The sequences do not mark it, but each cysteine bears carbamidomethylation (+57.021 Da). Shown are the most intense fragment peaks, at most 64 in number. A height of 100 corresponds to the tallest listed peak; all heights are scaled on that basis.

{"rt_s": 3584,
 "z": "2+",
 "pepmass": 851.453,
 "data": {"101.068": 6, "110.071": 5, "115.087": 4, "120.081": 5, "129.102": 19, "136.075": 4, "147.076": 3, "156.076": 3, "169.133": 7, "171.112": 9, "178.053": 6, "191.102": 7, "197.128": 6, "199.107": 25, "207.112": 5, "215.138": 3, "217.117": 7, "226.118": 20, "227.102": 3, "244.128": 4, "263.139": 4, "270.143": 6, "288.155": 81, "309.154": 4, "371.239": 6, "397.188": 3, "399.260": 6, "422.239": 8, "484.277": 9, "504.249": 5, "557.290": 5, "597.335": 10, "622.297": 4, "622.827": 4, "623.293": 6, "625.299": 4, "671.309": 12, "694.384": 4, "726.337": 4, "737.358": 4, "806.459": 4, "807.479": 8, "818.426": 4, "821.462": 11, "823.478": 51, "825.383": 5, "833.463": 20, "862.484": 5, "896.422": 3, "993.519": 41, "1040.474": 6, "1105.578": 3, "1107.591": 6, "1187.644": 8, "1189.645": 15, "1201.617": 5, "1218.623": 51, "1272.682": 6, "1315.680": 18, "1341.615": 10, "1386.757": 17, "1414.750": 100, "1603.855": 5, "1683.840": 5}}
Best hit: KGGKPEPPAMPQPVPTA
Estimated confidence: very high, 99%
Not ruled out: none
PTMs: none
Elemental formula: C76H124N20O22S
Explained intensity: 59%
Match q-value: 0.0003
Protein match: Small ribosomal subunit protein uS3 (Rps3, P62908)
Stretches of unproven order: K1-K4, P5-E6, P8-A9, P11-Q12, T16-A17
Matched peaks:
internal PV-CO	169.133
internal PT-CO	171.112
y2	191.102
internal PV	197.128
internal PT	199.107
b3-NH3	226.118
internal PE	227.102
y3-H2O	270.143
y3	288.155
b4	371.239
internal PPAM	397.188
internal PQPV	422.239
y5	484.277
b6	597.335
internal PPAMPQ	622.297
b7	694.384
b9	862.484
b10	993.519
y11	1105.578
b12	1218.623
b13	1315.680
a14	1386.757
b14	1414.750

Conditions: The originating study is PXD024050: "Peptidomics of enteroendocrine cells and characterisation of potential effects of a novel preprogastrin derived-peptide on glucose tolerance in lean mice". The sample originates from Mus musculus. There was no protease digestion in this experiment. Instrument = Q Exactive.